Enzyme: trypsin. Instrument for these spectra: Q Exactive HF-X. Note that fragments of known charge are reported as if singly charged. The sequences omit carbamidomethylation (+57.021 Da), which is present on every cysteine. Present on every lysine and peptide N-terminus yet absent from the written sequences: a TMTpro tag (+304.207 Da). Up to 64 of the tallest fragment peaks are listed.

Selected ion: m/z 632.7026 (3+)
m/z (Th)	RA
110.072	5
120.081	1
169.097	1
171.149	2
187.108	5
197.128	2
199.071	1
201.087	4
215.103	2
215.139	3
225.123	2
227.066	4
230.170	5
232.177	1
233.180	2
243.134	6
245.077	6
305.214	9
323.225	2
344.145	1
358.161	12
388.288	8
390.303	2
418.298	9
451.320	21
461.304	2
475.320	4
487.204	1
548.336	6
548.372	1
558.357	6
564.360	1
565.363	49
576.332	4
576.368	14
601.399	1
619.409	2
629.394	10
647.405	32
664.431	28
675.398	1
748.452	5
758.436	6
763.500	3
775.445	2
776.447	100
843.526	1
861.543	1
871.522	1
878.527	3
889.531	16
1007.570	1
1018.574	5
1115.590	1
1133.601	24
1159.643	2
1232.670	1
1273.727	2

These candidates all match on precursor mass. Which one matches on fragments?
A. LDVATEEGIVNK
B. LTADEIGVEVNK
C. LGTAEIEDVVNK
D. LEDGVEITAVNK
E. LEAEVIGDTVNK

C: LGTAEIEDVVNK. Ion types: b and y; matched: 5 for A, 5 for B, 15 for C, 5 for D and 5 for E.

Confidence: 99%
Peak labels: 776.447 (b5); 565.363 (y2); 647.405 (b4); 664.431 (y3); 1133.601 (b8); 451.320 (y1); 889.531 (b6); 576.368 (b3); 358.161 (internal IED); 629.394 (b4-H2O); 418.298 (b1); 305.214 (intact tag); 243.134 (internal EI); 548.336 (y2-NH3); 245.077 (internal ED); 558.357 (b3-H2O); 758.436 (b5-H2O); 1018.574 (b7); 748.452 (a5); 187.108 (internal DV-CO); 201.087 (internal AE); 227.066 (internal ED-H2O); 475.320 (b2); 878.527 (y5); 215.139 (internal EI-CO); 763.500 (y4); 215.103 (internal DV); 619.409 (a4); 225.123 (internal EI-H2O); 390.303 (a1); 344.145 (internal EDV); 1115.590 (b8-H2O); 1007.570 (y6); 1232.670 (b9); 871.522 (b6-H2O); 548.372 (a3); 487.204 (internal EIED)